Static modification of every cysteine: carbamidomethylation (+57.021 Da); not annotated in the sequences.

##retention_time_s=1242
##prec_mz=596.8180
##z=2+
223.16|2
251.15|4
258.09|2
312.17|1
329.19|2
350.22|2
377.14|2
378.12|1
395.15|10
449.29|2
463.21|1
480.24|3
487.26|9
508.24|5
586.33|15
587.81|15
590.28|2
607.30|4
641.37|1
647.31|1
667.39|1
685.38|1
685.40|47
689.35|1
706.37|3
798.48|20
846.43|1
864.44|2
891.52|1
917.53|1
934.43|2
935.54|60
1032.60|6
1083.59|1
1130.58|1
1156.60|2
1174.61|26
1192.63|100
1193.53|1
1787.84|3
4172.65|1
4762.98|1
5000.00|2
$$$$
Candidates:
* CPHVIVGTPGR: 75%
Labelled peaks:
- y3 +PGR, 329.19
- y5 +GT, 487.26
- y6 +V, 586.33
- y8 +VI, 798.48
- y9 +H, 935.54
- y10 +P, 1032.60
- b2 +CP, 258.09
- b3 +H, 395.15
- b5 +VI, 607.30
- b6 +V, 706.37
- b8 +GT, 864.44
- y3-NH3, 312.17
- y9-H2O, 917.53
- b3-H2O, 377.14
- b8-H2O, 846.43
- p-H2O^2, 587.81
- p, 1192.63
- internal-HVI, 350.22
- internal-HVIV, 449.29

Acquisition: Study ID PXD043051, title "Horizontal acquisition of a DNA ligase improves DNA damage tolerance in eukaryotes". Derived from Adineta vaga. The sample: material: whole animal soluble protein extract. enzyme=trypsin. Acquired on timsTOF Pro.